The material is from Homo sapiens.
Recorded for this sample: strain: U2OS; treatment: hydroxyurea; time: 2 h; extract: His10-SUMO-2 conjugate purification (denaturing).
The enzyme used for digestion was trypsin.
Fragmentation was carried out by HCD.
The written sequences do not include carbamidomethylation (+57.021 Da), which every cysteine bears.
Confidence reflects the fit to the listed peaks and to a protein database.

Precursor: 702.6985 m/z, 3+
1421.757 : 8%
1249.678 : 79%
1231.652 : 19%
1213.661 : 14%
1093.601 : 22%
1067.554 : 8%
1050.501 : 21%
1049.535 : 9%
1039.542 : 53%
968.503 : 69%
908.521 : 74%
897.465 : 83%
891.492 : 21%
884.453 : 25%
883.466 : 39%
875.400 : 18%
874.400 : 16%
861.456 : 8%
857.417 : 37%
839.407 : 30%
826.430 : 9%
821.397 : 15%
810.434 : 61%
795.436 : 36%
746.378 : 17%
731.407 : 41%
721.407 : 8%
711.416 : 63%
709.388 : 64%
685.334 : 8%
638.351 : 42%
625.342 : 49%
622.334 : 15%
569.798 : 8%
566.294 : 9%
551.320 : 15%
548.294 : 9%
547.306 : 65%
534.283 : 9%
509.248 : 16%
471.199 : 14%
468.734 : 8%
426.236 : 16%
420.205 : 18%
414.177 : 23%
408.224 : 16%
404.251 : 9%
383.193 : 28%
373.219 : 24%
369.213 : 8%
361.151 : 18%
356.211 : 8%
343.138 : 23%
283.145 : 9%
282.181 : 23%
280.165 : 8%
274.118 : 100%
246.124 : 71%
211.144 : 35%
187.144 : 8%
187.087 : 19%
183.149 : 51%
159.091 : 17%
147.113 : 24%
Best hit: SWSAGPVTAPLAASTASFSAVK
Chance of being right: 99%
PTMs: none; Monoisotopic mass: 2105.0793 Da; Precursor mass error: -2.7 ppm; Intensity explained: 58%; Backbone bonds with an ion: 13 of 21; From protein: Prickle planar cell polarity protein 3 (PRICKLE3, O43900); Residues: 381-402; Order taken from the database: S1-W2, A4-V7, T8-A9, P10-L11, S19-V21
Explained peaks:
274.12 b2
897.47 y9
1249.68 y13
246.12 a2
968.50 y10
709.39 y7
810.43 y8
1039.54 y11
183.15 int. PL-CO
625.34 y13++
638.35 y6
857.42 b9
211.14 int. PL
839.41 b9-H2O
147.11 y1
282.18 int. APL
414.18 b4-H2O
343.14 b3-H2O
361.15 b3
159.09 Imm-W
551.32 y5
471.20 b5-H2O
404.25 y4
1049.54 b11-H2O
685.33 b7
1067.55 b11
369.21 int. PVTA
1421.76 y15